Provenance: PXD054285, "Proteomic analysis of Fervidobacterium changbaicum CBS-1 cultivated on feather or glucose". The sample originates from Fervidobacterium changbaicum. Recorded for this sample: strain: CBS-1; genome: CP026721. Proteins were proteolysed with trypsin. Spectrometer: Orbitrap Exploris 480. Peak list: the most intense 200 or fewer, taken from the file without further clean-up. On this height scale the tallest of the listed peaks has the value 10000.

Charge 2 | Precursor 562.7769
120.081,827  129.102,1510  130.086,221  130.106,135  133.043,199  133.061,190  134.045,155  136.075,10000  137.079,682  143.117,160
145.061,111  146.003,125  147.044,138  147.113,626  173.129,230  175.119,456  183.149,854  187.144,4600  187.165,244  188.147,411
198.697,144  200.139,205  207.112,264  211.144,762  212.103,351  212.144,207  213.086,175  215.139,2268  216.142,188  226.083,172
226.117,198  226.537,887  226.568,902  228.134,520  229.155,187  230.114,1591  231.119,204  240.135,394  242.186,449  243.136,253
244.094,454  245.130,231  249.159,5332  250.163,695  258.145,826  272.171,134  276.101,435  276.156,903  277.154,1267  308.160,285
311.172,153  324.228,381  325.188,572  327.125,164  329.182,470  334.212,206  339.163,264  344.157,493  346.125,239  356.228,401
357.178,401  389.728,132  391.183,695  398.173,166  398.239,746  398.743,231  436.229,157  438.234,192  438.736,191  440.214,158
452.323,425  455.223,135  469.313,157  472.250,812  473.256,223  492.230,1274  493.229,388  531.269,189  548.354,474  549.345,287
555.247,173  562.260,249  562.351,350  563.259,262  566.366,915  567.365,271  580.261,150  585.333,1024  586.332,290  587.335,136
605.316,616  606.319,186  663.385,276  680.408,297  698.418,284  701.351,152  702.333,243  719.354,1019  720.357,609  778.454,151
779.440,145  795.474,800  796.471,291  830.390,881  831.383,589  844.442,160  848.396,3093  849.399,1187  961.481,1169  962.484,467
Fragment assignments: 147.113 y1, 276.156 y2, 391.183 y3, 492.230 y4, 605.316 y5, 719.354 y6, 848.396 y7, 961.481 y8, 277.154 b2, 129.102 y1-H2O, 130.086 y1-NH3, 258.145 y2-H2O, 701.351 y6-H2O, 702.333 y6-NH3, 830.390 y7-H2O, 831.383 b7-H2O, 249.159 a2, 187.144 int. LT-CO, 200.139 int. NL-CO, 215.139 int. LT, 226.083 int. EN-H2O, 228.134 int. NL, 243.136 int. LE, 244.094 int. EN, 311.172 int. NLT-H2O, 329.182 int. NLT, 346.125 int. TDE, 357.178 int. LEN, 136.075 immonium Y, 130.106 y1-H2O isotope, 137.079 immonium Y isotope, 188.147 int. LT-CO isotope, 216.142 int. LT isotope, 250.163 a2 isotope, 606.319 y5 isotope, 720.357 y6 isotope, 849.399 y7 isotope, 962.484 y8 isotope
Possible peptides:
  YLENLTDEK - 0.99
Calculated monoisotopic mass: 1123.5397 Da
Error: -0.4 ppm
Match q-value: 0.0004
Source protein: DAK2 domain-containing protein (CBS1_08250, A0ABX5QTW3)
Protein's organism: Fervidobacterium changbaicum
Measured neutral mass: 1123.539 Da